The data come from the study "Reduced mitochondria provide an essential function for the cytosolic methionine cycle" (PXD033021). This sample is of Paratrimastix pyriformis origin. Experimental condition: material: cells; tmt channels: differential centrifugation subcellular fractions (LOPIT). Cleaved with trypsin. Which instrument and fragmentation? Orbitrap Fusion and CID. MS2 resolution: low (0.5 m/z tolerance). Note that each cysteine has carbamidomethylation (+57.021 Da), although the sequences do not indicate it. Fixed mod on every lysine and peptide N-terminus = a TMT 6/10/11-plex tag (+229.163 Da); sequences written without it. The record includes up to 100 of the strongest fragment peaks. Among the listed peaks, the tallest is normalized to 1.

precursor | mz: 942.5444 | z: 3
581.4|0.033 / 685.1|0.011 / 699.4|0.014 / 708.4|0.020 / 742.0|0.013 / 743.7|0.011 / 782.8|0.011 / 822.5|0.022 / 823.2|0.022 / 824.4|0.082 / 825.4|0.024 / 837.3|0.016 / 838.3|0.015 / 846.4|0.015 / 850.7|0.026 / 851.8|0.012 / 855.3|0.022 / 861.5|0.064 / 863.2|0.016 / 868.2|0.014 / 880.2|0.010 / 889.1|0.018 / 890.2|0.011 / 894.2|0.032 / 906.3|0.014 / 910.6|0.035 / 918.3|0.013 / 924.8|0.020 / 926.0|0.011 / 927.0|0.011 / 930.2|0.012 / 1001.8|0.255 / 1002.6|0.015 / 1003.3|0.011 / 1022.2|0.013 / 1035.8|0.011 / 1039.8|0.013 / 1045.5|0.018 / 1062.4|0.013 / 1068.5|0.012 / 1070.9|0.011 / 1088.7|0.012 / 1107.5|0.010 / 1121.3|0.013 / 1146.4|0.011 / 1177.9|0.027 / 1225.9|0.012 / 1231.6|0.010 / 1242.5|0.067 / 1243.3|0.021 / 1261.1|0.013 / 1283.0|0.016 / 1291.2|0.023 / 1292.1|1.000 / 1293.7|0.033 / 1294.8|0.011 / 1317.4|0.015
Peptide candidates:
#1 ATFNPNLTITIAGTKPAALEVPQ	90%
Modifications: only the fixed ones; Monoisotopic mass: 2824.6104 Da; Cleavages seen: 5 of 22; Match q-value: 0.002; Protein: Uncharacterized protein (PAPYR_1427, A0ABQ8USX2); Organism: Paratrimastix pyriformis; Termini: one end was not made by the enzyme
Explained peaks:
| m/z | ion |
|---|---|
| 1292.1 | b21 2+ |
| 1001.8 | b15 2+ |
| 824.4 | y8 |
| 1242.5 | b20 2+ |
| 1177.9 | b19 2+ |
| 825.4 | y8 iso1 |
| 823.2 | b14 2+ |